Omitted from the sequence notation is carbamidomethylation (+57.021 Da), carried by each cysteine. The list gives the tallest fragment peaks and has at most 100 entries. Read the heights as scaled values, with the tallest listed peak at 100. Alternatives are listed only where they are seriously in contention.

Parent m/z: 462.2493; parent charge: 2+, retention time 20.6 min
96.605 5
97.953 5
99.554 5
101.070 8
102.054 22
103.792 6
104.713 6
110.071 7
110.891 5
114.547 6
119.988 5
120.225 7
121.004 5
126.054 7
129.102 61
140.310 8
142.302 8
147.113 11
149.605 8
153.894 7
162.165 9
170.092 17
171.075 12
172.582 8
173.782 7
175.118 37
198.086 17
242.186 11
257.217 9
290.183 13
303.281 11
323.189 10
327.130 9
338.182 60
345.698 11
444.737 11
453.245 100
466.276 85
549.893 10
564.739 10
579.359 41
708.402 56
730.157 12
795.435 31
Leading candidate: QSELKYR [0.99]
Error: -3.4 ppm
Matched intensity: 63%
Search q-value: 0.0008
Stretches of unproven order: none
Marked peaks:
- a1+, 101.070
- imm. E, 102.054
- y1+, 175.118
- b2-H2O+, 198.086
- internal LK, 242.186
- y4++, 290.183
- b3-H2O+, 327.130
- y2+, 338.182
- y5-H2O++, 345.698
- precursor-H2O++, 453.245
- y3+, 466.276
- y4+, 579.359
- y5+, 708.402
- y6+, 795.435

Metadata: In terms of species, the sample is from Flavobacterium johnsoniae UW101. Sample details: strain: UW101; extract: SDS-PAGE gel bands, trypsin digest. Proteolysis was carried out with trypsin. MS/MS acquired on Orbitrap Fusion Lumos.